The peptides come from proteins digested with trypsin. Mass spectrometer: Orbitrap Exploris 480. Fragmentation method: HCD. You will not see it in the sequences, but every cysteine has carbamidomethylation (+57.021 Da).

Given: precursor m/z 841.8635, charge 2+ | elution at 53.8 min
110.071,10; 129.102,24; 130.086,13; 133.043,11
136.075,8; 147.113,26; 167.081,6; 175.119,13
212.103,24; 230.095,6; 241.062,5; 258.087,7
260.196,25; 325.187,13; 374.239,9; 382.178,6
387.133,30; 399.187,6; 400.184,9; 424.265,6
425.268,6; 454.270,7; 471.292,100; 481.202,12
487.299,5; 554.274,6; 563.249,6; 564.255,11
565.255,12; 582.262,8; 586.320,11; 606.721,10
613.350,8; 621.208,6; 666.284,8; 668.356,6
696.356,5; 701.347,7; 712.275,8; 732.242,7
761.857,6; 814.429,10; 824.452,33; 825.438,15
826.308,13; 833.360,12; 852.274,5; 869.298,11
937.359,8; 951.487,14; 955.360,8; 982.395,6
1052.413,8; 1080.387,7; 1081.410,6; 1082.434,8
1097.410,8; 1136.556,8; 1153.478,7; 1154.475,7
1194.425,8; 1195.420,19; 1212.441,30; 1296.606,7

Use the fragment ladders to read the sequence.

Since the precursor at m/z 841.8635 has charge 2+, its neutral mass is 1681.712 Da.

y fragments, read from the C-terminus, starting with one water and one proton (19.018):
y1 147.113: +128.095 = K
y2 260.196: +113.083 = L/I
y3 374.239: +114.043 = N
y4 471.292: +97.053 = P
y5 586.320: +115.028 = D
y6 701.347: +115.027 = D
y7 814.429: +113.082 = L/I
y8 951.487: +137.058 = H
y10 1136.556: +185.069 = maybe A + N, or G + Q; order not shown
y11 1296.606: +160.050 = C(+57.02)
Between the last y ion and the whole peptide (MH+): 386.11 = a gap of unknown composition

b fragments, read from the N-terminus, starting with one proton (1.007):
b2 258.087: +257.080 = maybe C(+57.02) + P; order not shown
b3 387.133: +129.046 = E
b ion 732.242: +345.109 = a gap of unknown composition
b ion 869.298: +137.056 = H
b ion 982.395: +113.097 = L/I
b ion 1097.410: +115.015 = D
b ion 1212.441: +115.031 = D

That gives <257.080>EC<185.069>HLDDPNLK; these steps do not settle the rest. I and L are not distinguished.

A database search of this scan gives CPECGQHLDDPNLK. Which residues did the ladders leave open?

Gap 257.080 -> C[+57.0215]P (257.083)
Gap 185.069 -> GQ (185.080)
Peptide mass: 1681.719 Da (calculated).

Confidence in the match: 99%
Marked peaks:
y1: 147.113
y2: 260.196
y3: 374.239
y4: 471.292
y5: 586.320
y6: 701.347
y7: 814.429
y8: 951.487
y10: 1136.556
y11: 1296.606
y13++: 761.857
b2: 258.087
b3: 387.133
b6: 732.242
b7: 869.298
b8: 982.395
b9: 1097.410
b10: 1212.441
b10++: 606.721
b12++: 712.275
y1-H2O: 129.102
y1-NH3: 130.086
y4-NH3: 454.270
b7-NH3: 852.274
b9-NH3: 1080.387
b10-H2O: 1194.425
b10-NH3: 1195.420
a1: 133.043
a2: 230.095
parent-NH3++: 833.360
int. PN: 212.103
int. PNL: 325.187
int. HLDD: 481.202
Imm-H: 110.071